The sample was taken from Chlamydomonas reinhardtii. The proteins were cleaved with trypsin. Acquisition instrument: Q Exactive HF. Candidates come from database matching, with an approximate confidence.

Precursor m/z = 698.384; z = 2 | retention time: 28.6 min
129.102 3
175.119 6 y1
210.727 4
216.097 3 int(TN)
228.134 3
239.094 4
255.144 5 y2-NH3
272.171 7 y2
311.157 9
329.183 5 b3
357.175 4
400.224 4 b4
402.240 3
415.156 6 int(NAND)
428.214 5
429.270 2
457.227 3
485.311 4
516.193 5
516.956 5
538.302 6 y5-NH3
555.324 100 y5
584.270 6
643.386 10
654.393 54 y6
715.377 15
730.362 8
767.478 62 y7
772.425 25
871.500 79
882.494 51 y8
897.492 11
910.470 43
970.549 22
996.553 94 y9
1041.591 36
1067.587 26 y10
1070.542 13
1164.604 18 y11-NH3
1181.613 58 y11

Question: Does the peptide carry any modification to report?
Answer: No reportable modification.

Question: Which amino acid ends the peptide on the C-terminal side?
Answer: Arginine, i.e. R.

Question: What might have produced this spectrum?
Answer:
1. ITNANDIVPSVPR | 99%

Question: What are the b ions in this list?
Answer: b3 and b4.

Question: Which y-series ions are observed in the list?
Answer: y1, y2, y5, y6, y7, y8, y9, y10 and y11.